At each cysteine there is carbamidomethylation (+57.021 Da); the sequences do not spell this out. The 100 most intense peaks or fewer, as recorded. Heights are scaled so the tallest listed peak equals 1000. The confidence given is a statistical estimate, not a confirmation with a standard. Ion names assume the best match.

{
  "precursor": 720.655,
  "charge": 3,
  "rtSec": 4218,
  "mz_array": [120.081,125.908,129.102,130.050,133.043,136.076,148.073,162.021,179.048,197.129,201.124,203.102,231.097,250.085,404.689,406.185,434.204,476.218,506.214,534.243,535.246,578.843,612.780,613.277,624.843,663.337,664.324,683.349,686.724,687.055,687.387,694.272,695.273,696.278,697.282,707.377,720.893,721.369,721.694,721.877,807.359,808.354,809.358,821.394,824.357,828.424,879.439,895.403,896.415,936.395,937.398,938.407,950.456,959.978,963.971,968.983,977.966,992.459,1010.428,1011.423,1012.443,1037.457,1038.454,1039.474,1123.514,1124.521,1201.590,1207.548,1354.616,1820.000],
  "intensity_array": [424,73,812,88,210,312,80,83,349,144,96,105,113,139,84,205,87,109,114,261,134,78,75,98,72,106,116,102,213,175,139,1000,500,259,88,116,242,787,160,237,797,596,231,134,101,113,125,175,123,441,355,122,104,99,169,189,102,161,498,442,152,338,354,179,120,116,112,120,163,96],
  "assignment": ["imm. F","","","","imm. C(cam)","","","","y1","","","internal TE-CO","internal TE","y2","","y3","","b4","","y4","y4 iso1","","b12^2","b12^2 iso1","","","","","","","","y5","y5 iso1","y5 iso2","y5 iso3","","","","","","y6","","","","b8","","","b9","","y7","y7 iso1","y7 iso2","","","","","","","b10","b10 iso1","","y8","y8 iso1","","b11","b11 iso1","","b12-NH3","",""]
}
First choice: KMTN(+0.98)GFSGADLTEICQRAC [0.95]
Mods: deamidation on N4 | Monoisotopic mass: 2158.9446 Da | Intensity explained: 52% | Organism: Homo sapiens | Precursor neutral mass: 2158.943 Da

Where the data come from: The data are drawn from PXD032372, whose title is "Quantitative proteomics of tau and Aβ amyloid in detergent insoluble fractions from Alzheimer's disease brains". Taxonomy: Homo sapiens. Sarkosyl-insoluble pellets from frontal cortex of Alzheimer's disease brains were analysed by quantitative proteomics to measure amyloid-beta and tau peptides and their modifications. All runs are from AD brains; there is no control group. The sample: material: frontal cortex; clinical group: Alzheimer's disease. Cleavage enzyme: Lys-N. Acquisition: HCD on Orbitrap Eclipse.